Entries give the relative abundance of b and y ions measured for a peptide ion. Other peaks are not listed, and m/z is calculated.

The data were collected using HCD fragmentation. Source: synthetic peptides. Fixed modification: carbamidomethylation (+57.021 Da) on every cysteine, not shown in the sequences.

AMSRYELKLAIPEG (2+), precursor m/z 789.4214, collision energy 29
    302.135; 1.00 y3
    1276.708; 0.28 b11
    582.316; 0.16 b10²⁺
    851.408; 0.13 b7
    638.858; 0.10 b11²⁺
    546.797; 0.07 b9²⁺
    1163.624; 0.07 b10
    415.219; 0.06 y4
    490.255; 0.04 b8²⁺
    738.324; 0.04 b6
    979.503; 0.04 b8
    1092.587; 0.04 b9
    205.082; 0.03 y2
    687.384; 0.03 b12²⁺
    599.340; 0.02 y6
    751.905; 0.02 b13²⁺

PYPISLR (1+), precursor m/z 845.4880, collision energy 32
    175.119; 1.00 y1
    261.123; 0.74 b2
    585.372; 0.54 y5
    471.260; 0.36 b4
    358.176; 0.34 b3
    558.292; 0.24 b5
    288.203; 0.18 y2
    748.435; 0.13 y6
    375.235; 0.12 y3

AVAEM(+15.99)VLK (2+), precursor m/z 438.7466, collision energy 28
    706.380; 1.00 y6
    171.113; 0.42 b2
    635.343; 0.13 y5
    506.301; 0.07 y4
    147.113; 0.06 y1
    260.197; 0.06 y2
    353.694; 0.05 y6²⁺
    403.228; 0.05 y7²⁺
    359.265; 0.04 y3
    242.150; 0.03 b3
    805.449; 0.03 y7

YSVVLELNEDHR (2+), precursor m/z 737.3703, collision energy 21
    1025.501; 1.00 y8
    912.417; 0.98 y7
    783.374; 0.71 y6
    562.788; 0.62 y9²⁺
    612.323; 0.62 y10²⁺
    670.290; 0.52 y5
    449.239; 0.42 b4
    312.178; 0.38 y2
    655.839; 0.31 y11²⁺
    350.171; 0.30 b3
    1124.569; 0.27 y9
    691.366; 0.21 b6
    175.119; 0.17 y1
    562.324; 0.16 b5
    556.247; 0.15 y4
    251.103; 0.13 b2
    427.205; 0.11 y3
    1162.563; 0.11 b10
    513.254; 0.06 y8²⁺
    804.450; 0.06 b7
    1299.622; 0.05 b11
    918.493; 0.04 b8

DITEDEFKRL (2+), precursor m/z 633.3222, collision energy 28
    519.267; 1.00 y8²⁺
    1037.526; 0.41 y8
    229.118; 0.33 b2
    807.436; 0.22 y6
    575.809; 0.19 y9²⁺
    936.479; 0.19 y7
    330.166; 0.13 b3
    692.409; 0.13 y5
    563.366; 0.11 y4
    567.775; 0.11 b9²⁺
    288.203; 0.10 y2
    468.743; 0.08 y7²⁺
    416.298; 0.06 y3
    404.222; 0.05 y6²⁺
    574.235; 0.03 b5
    459.209; 0.02 b4
    703.278; 0.02 b6

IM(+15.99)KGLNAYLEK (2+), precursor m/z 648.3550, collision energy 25
    1035.583; 1.00 y9
    907.488; 0.86 y8
    591.813; 0.81 y10²⁺
    261.127; 0.58 b2
    518.295; 0.50 y9²⁺
    737.383; 0.17 y6
    147.113; 0.15 y1
    276.155; 0.13 y2
    1149.597; 0.11 b10
    850.467; 0.10 y7
    552.303; 0.09 y4
    623.340; 0.09 y5
    1020.555; 0.09 b9
    559.327; 0.07 b5
    446.243; 0.05 b4
    575.302; 0.05 b10²⁺
    673.370; 0.04 b6
    744.407; 0.04 b7
    510.781; 0.03 b9²⁺
    1182.619; 0.01 y10

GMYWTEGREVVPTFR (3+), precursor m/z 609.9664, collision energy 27
    738.883; 1.00 y12²⁺
    645.844; 0.91 y11²⁺
    820.415; 0.87 y13²⁺
    520.288; 0.40 y4
    595.320; 0.17 y10²⁺
    260.648; 0.11 y4²⁺
    530.799; 0.11 y9²⁺
    352.133; 0.10 b3
    619.356; 0.10 y5
    189.069; 0.07 b2
    1209.536; 0.05 b10
    538.212; 0.03 b4
    555.737; 0.03 b9²⁺
    1110.467; 0.03 b9
    175.119; 0.02 y1
    605.271; 0.02 b10²⁺
    718.425; 0.02 y6
    847.467; 0.02 y7
    1308.604; 0.02 b11
    423.235; 0.01 y3